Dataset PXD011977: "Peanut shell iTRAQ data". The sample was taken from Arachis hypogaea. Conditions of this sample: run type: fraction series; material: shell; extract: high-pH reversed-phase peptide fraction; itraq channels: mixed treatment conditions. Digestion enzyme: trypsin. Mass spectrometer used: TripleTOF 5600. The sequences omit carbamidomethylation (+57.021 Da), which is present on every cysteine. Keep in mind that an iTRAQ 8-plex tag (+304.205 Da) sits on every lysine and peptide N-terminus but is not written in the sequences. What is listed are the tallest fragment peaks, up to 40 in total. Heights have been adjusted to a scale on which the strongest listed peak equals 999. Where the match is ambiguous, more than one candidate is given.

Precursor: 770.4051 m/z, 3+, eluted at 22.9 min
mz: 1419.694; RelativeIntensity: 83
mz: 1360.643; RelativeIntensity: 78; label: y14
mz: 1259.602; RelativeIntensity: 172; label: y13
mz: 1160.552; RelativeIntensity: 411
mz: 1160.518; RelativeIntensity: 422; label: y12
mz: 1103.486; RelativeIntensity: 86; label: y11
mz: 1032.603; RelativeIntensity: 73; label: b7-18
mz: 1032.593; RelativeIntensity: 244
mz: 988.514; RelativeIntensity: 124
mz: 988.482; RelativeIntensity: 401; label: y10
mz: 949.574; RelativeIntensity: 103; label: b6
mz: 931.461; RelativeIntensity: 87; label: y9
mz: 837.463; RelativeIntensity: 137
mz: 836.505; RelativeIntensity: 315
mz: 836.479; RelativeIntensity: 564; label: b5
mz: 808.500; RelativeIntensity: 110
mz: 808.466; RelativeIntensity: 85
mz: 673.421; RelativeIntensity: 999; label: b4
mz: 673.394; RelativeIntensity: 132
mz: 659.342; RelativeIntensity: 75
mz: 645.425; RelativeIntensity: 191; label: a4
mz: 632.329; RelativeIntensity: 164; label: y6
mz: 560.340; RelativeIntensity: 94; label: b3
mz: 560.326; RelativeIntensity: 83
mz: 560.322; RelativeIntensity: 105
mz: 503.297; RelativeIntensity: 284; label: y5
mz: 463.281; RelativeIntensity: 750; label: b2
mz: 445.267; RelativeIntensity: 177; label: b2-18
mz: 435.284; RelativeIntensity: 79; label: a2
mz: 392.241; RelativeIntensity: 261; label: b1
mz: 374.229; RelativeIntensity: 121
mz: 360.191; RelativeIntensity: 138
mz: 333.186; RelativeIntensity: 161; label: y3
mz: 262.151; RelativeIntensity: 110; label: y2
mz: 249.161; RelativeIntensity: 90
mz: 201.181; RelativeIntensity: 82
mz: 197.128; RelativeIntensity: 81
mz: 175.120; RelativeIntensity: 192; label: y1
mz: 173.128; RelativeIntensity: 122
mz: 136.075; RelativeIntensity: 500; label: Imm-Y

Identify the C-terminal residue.
It is arginine (R).

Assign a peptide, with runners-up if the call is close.
SAPIYITVGDGGNQEGLASR (confident)

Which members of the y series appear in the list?
y1, y2, y3, y5, y6, y9, y10, y11, y12, y13 and y14.